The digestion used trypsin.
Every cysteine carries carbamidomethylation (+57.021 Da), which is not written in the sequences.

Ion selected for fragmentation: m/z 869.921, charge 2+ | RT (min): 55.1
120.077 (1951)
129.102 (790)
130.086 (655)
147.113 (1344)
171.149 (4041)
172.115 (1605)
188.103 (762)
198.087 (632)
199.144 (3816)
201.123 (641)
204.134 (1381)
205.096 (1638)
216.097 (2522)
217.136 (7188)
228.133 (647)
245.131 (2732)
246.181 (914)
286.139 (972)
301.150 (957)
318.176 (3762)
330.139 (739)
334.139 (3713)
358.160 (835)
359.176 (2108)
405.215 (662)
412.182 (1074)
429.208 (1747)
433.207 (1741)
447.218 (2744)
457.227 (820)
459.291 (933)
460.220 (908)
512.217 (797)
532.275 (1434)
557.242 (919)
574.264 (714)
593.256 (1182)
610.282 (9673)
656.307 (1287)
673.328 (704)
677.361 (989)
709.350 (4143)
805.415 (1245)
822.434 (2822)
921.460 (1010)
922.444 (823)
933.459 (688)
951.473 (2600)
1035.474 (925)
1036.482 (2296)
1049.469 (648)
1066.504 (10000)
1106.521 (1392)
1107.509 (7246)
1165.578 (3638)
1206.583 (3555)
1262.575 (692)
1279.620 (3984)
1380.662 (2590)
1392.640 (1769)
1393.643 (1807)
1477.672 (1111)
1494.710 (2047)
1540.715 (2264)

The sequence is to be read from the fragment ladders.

The precursor is at m/z 869.921, its charge is 2+, and its neutral mass is 1737.827 Da.

Series: y; read from: C-terminus; start: water plus a proton (19.018):
y1 147.113: +128.095 = K
y2 204.134: +57.021 = G
y3 318.176: +114.042 = N
y4 447.218: +129.042 = E
y5 610.282: +163.064 = Y
y6 709.350: +99.068 = V
y7 822.434: +113.084 = L/I
y8 951.473: +129.039 = E
y9 1066.504: +115.031 = D
y10 1165.578: +99.074 = V
y11 1279.620: +114.042 = N
y12 1380.662: +101.042 = T
y13 1494.710: +114.048 = N
What is left from the last y ion to MH+: 244.12 = a gap that could be F + P, or L/I + M

b series, reading in from the N-terminus, initial value a proton (1.007):
b2 245.131: +244.124 = a gap that could be F + P, or L/I + M
b3 359.176: +114.045 = N
b4 460.220: +101.044 = T
b5 574.264: +114.044 = N
b6 673.328: +99.064 = V

Partial sequence: <244.124>NTNVDELVYENGK. Read L as L or I.

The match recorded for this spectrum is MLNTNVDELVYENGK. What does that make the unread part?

ML weighs 244.125, for the gap of 244.124.
Calculated mass 1737.824 Da; observed 1737.827 Da.

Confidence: 99%
Labelled peaks: [(129.102, "y1-H2O"), (130.086, "y1-NH3"), (147.113, "y1"), (188.103, "internal NT-CO"), (198.087, "internal NT-H2O"), (204.134, "y2"), (216.097, "internal NT"), (217.136, "a2"), (228.133, "internal LN"), (245.131, "b2"), (301.150, "y3-NH3"), (318.176, "y3"), (330.139, "internal NTN"), (358.160, "internal DEL"), (359.176, "b3"), (429.208, "y4-H2O"), (447.218, "y4"), (457.227, "internal VDEL"), (460.220, "b4"), (557.242, "b5-NH3"), (574.264, "b5"), (593.256, "y5-NH3"), (610.282, "y5"), (656.307, "b6-NH3"), (673.328, "b6"), (709.350, "y6"), (805.415, "y7-NH3"), (822.434, "y7"), (933.459, "y8-H2O"), (951.473, "y8"), (1049.469, "y9-NH3"), (1066.504, "y9"), (1165.578, "y10"), (1279.620, "y11"), (1380.662, "y12"), (1477.672, "y13-NH3"), (1494.710, "y13")]